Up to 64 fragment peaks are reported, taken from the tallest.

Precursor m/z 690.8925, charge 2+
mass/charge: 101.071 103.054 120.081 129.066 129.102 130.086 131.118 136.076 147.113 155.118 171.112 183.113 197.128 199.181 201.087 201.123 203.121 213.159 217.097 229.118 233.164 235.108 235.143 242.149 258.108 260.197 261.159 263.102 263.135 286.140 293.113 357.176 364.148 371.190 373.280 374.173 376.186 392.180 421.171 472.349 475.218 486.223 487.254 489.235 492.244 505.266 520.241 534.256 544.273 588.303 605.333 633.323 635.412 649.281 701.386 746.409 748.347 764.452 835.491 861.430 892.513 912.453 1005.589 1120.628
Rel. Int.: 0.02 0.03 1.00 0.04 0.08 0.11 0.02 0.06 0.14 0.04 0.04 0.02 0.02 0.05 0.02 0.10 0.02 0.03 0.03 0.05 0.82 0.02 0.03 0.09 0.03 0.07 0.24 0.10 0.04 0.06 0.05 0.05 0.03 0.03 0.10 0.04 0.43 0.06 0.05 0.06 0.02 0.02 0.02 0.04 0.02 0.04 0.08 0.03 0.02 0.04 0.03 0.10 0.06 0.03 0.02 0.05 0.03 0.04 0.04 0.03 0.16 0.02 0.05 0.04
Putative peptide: IFDLGAEYVLIK (prob. 99%)
Formula: C67H105N13O18
Calculated mass: 1379.7701 Da
Error: +0.3 ppm
Cleavages seen: 10 of 11
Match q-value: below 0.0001
Species: Priestia megaterium
Measured neutral mass: 1379.770 Da
Assigned peaks: GA-CO internal at 101.071; immonium F at 120.081; GA internal at 129.066; y1-H2O at 129.102; y1-NH3 at 130.086; immonium Y at 136.076; y1 at 147.113; LG internal at 171.112; AE internal at 201.087; DL-CO internal at 201.123; VL internal at 213.159; DL internal at 229.118; a2 at 233.164; FD-CO internal at 235.108; LGA internal at 242.149; GAE internal at 258.108; y2 at 260.197; b2 at 261.159; FD internal at 263.102; DLG internal at 286.140; EY internal at 293.113; DLGA internal at 357.176; AEY internal at 364.148; LGAE internal at 371.190; y3 at 373.280; EYV-H2O internal at 374.173; b3 at 376.186; EYV internal at 392.180; GAEY internal at 421.171; y4 at 472.349; EYVL internal at 505.266; y5 at 635.412; y6 at 764.452; y7 at 835.491; y8 at 892.513; y9 at 1005.589; y10 at 1120.628

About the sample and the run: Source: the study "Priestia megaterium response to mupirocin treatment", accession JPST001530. Sampled organism(s): Priestia megaterium NBRC 15308 = ATCC 14581. Recorded for this sample: strain: NBRC 15308 (ATCC 14581). Protease used: trypsin. MS instrument: Q Exactive.